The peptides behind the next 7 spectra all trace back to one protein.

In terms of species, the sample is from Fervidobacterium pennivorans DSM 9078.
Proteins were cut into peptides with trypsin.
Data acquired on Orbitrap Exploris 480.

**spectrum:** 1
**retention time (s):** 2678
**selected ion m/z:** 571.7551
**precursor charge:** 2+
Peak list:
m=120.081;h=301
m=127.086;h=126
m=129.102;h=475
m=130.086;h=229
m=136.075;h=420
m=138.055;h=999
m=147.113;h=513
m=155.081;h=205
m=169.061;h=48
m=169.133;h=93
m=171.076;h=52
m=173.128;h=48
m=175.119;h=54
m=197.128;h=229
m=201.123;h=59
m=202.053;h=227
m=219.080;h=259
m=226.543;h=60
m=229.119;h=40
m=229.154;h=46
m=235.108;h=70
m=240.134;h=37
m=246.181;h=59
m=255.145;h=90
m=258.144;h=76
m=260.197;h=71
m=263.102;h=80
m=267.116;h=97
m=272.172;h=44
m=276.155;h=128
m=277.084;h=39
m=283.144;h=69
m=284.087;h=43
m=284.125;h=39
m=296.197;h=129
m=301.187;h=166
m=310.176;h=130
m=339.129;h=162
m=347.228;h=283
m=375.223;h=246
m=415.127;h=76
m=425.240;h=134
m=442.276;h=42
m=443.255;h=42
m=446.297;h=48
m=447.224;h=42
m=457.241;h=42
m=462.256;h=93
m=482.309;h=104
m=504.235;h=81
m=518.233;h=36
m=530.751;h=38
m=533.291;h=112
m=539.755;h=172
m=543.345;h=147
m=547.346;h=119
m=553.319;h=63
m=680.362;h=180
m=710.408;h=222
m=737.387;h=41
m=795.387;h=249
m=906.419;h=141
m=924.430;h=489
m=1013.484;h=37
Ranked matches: {"AM(ox)EDFADSLK": "99%"}
Labelled peaks: y1 (147.113), y2 (260.197), y3 (347.228), y4 (462.256), y5 (533.291), y6 (680.362), y7 (795.387), y8 (924.430), b2 (219.080), y1-H2O (129.102), y1-NH3 (130.086), y5-H2O^2 (258.144), y8-H2O (906.419), b2-CH4SO (155.081), b3-CH4SO (284.125), parent-CH4SO^2 (539.755), Imm-F (120.081)

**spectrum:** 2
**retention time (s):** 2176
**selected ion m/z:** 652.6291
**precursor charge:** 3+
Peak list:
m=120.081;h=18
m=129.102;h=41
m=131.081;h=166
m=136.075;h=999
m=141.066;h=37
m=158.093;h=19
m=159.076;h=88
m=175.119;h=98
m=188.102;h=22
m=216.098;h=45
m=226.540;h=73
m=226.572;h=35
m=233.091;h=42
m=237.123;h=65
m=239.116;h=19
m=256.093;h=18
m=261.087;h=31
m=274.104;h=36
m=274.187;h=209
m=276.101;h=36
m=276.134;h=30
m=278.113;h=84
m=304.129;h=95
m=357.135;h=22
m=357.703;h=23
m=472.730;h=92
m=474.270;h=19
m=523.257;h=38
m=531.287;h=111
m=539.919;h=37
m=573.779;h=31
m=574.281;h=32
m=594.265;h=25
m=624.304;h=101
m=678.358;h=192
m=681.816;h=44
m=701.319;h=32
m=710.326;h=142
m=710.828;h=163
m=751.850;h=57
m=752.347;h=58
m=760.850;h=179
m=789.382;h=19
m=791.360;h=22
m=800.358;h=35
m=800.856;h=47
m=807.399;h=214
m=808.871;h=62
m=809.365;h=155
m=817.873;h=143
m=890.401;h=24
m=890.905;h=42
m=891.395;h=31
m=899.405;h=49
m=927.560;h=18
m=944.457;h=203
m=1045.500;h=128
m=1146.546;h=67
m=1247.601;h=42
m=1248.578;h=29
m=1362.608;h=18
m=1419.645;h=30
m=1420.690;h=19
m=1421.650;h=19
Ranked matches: {"GTYNTGDTTTHEFGAEVR": "99%"}
Labelled peaks: y1 (175.119), y2 (274.187), y4 (474.270), y5 (531.287), y6 (678.358), y7 (807.399), y8 (944.457), y8^2 (472.730), y9 (1045.500), y9^2 (523.257), y10 (1146.546), y10^2 (573.779), y11 (1247.601), y11^2 (624.304), y12^2 (681.816), y13 (1419.645), y13^2 (710.326), y14^2 (760.850), y15^2 (817.873), y16^2 (899.405), b2 (159.076), y1-NH3 (158.093), y7-H2O (789.382), y13-H2O^2 (701.319), y14-H2O^2 (751.850), y15-H2O^2 (808.871), y15-NH3^2 (809.365), y16-H2O^2 (890.401), b2-H2O (141.066), b3-H2O (304.129), a2 (131.081), int NT-CO (188.102), int NT (216.098), int TGD-H2O (256.093), int TGD (274.104), int FGA (276.134), int YN (278.113), Imm-F (120.081), Imm-Y (136.075), y10^2 13C (574.281), y13^2 13C (710.828), y14-H2O^2 13C (752.347), y16-H2O^2 13C (890.905)

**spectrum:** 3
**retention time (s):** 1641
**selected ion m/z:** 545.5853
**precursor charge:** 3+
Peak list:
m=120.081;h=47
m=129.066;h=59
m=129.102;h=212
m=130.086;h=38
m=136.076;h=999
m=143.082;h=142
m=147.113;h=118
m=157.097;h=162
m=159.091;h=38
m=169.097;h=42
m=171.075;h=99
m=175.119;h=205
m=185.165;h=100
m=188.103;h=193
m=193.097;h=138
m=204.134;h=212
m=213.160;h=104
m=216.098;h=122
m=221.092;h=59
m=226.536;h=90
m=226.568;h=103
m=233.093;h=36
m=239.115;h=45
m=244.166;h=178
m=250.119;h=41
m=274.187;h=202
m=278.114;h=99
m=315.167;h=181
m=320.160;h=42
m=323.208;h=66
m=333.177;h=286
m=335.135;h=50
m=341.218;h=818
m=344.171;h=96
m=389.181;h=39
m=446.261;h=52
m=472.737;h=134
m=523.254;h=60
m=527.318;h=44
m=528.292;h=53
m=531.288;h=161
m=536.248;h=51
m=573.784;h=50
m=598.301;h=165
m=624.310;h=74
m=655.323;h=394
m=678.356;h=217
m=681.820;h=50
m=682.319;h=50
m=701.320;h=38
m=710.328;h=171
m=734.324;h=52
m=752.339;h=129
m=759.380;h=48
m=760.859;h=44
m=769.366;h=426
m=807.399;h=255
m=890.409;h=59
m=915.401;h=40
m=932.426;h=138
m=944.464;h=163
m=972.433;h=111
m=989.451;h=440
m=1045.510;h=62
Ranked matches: {"NTGDTTTHEFGAEVR": "99%"}
Labelled peaks: y1 (175.119), y2 (274.187), y5 (531.288), y6 (678.356), y7 (807.399), y8 (944.464), y8^2 (472.737), y9 (1045.510), y9^2 (523.254), y10^2 (573.784), y11^2 (624.310), y12^2 (681.820), y13^2 (710.328), y14^2 (760.859), b2 (216.098), y13-H2O^2 (701.320), y14-NH3^2 (752.339), a2 (188.103), Imm-F (120.081), y12^2 13C (682.319)

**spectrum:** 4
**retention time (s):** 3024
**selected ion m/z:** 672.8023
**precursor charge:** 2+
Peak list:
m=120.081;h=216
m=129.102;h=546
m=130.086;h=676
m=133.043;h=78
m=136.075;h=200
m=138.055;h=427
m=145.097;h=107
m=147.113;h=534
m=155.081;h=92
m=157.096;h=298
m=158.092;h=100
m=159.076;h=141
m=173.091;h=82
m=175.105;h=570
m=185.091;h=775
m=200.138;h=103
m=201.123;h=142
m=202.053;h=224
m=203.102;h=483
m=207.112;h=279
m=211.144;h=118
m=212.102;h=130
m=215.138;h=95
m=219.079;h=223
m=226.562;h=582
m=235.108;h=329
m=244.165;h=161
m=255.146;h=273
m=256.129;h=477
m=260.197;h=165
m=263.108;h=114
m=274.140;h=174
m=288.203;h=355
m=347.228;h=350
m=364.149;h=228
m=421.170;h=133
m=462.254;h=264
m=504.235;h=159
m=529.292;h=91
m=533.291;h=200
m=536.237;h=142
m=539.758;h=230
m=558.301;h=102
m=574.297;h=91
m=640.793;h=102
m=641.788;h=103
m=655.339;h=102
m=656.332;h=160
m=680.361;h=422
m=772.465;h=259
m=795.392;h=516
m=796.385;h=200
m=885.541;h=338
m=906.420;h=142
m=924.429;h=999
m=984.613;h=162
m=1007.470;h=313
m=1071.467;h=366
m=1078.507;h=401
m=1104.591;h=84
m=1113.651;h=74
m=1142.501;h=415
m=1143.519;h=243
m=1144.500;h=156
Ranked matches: {"TTAM(ox)EDFADSLK": "99%"}
Labelled peaks: y1 (147.113), y2 (260.197), y3 (347.228), y4 (462.254), y5 (533.291), y6 (680.361), y7 (795.392), y8 (924.429), y9 (1071.467), y9^2 (536.237), y10 (1142.501), b2 (203.102), b3 (274.140), b4 (421.170), y1-H2O (129.102), y1-NH3 (130.086), y8-H2O (906.420), y9-CH4SO (1007.470), y9-CH4SO^2 (504.235), y10-CH4SO (1078.507), b2-H2O (185.091), b3-H2O (256.129), a2 (175.105), int TA-CO (145.097), int TA-H2O (155.081), int TA (173.091), int SL (201.123), int AM(ox) (219.079), Imm-F (120.081)

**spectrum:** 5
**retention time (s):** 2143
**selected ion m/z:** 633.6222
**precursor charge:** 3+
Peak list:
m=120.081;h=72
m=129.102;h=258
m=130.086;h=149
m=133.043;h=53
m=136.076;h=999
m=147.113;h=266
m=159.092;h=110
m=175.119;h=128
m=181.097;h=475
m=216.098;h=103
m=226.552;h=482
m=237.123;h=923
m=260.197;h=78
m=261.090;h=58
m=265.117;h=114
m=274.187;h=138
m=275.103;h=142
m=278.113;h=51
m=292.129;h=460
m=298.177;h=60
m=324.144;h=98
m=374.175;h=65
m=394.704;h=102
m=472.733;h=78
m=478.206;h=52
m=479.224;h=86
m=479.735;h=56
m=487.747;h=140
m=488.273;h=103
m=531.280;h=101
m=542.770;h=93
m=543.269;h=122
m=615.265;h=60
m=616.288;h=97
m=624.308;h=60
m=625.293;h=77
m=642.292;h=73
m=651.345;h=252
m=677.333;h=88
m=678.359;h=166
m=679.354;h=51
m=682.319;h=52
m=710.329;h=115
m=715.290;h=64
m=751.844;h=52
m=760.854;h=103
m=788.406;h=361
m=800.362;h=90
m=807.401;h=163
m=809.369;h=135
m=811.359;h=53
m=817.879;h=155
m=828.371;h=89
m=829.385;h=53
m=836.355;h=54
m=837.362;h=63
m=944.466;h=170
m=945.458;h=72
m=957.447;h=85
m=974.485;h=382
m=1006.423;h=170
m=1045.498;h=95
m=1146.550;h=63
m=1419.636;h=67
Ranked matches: {"TYNTGDTTTHEFGAEVR": "99%"}
Labelled peaks: y1 (175.119), y2 (274.187), y5 (531.280), y6 (678.359), y7 (807.401), y8 (944.466), y8^2 (472.733), y9 (1045.498), y10 (1146.550), y11^2 (624.308), y13 (1419.636), y13^2 (710.329), y14^2 (760.854), y15^2 (817.879), b2 (265.117), y14-H2O^2 (751.844), y15-NH3^2 (809.369), b8-H2O (836.355), a2 (237.123), int NT (216.098), int YN (278.113), Imm-F (120.081), Imm-Y (136.076)

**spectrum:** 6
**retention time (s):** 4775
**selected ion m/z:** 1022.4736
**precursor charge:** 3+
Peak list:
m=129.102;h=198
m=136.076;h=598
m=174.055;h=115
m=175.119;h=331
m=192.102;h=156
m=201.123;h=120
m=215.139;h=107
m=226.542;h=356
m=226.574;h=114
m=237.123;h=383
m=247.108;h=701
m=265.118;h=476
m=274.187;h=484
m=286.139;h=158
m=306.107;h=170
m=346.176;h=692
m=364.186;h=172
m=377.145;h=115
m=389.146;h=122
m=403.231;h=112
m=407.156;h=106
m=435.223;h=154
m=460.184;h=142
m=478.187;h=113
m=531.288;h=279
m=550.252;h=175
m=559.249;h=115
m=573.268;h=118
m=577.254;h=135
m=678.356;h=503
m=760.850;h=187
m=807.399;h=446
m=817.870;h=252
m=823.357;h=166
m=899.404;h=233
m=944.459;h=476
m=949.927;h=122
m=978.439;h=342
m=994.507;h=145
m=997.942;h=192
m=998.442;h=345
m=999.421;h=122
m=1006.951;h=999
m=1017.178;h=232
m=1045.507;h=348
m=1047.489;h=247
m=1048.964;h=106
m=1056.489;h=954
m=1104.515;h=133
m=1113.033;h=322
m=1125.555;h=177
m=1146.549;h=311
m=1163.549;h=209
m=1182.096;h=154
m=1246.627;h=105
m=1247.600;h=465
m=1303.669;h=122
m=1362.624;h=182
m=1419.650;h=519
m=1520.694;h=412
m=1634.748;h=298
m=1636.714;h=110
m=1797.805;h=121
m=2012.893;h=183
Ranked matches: {"YTVADW(kyn)TIVGGTYNTGDTTTHEFGAEVR": "90%"}
Labelled peaks: y1 (175.119), y2 (274.187), y3 (403.231), y5 (531.288), y6 (678.356), y7 (807.399), y8 (944.459), y9 (1045.507), y10 (1146.549), y11 (1247.600), y12 (1362.624), y13 (1419.650), y14 (1520.694), y14^2 (760.850), y15 (1634.748), y15^2 (817.870), y16 (1797.805), y16^2 (899.404), y17^2 (949.927), y18^2 (978.439), y19 (2012.893), y19^2 (1006.951), y20^2 (1056.489), y21^2 (1113.033), y22^2 (1163.549), b2 (265.118), b3 (364.186), b4 (435.223), b5 (550.252), y19-H2O^2 (997.942), y19-NH3^2 (998.442), y20-H2O^2 (1047.489), y21-NH3^2 (1104.515), b2-H2O (247.108), b3-H2O (346.176), b7-H2O (823.357), a2 (237.123), int TV (201.123), int TI (215.139), int VAD (286.139), int DW(kyn) (306.107), int ADW(kyn) (377.145), int DW(kyn)T-H2O (389.146), int DW(kyn)T (407.156), Imm-Y (136.076)

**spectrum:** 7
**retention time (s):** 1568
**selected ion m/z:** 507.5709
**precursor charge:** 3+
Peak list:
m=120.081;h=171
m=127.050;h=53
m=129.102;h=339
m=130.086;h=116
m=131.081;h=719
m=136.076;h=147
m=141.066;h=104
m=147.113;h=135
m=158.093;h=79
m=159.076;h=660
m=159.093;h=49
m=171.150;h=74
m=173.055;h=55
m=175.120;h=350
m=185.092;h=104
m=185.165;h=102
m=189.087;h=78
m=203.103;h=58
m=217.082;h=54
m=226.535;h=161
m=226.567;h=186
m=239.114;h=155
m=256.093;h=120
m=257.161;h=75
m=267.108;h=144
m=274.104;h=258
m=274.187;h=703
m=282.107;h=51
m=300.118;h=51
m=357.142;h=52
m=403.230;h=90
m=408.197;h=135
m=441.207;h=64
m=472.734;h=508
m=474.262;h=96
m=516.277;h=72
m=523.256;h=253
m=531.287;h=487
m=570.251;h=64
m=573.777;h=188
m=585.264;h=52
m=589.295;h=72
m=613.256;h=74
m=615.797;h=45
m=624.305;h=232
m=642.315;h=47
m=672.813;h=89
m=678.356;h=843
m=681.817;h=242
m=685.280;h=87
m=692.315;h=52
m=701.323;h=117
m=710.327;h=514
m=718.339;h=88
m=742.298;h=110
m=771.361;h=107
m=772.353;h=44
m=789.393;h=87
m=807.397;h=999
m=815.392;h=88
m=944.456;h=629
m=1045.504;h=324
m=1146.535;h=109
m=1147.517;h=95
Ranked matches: {"TGDTTTHEFGAEVR": "99%"}
Labelled peaks: y1 (175.120), y2 (274.187), y3 (403.230), y4 (474.262), y5 (531.287), y6 (678.356), y7 (807.397), y8 (944.456), y8^2 (472.734), y9 (1045.504), y9^2 (523.256), y10^2 (573.777), y11^2 (624.305), y12^2 (681.817), y13^2 (710.327), b2 (159.076), b3 (274.104), y1-NH3 (158.093), y2-NH3 (257.161), y7-H2O (789.393), y12-H2O^2 (672.813), y13-H2O^2 (701.323), b2-H2O (141.066), b3-H2O (256.093), b4-H2O (357.142), a2 (131.081), int GD (173.055), int TT-H2O (185.092), int DT-CO (189.087), int TT (203.103), int DT (217.082), int TH (239.114), int HE (267.108), int TTTH (441.207), Imm-F (120.081)

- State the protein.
  Uncharacterized protein (Ferpe_1924, H9UEN0).

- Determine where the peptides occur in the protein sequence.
  TTAMEDFADSLK (127-138), AMEDFADSLK (129-138), YTVADWTIVGGTYNTGDTTTHEFGAEVR (171-198), GTYNTGDTTTHEFGAEVR (181-198), TYNTGDTTTHEFGAEVR (182-198), NTGDTTTHEFGAEVR (184-198), TGDTTTHEFGAEVR (185-198).

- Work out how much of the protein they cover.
  40 of its 445 residues (9%).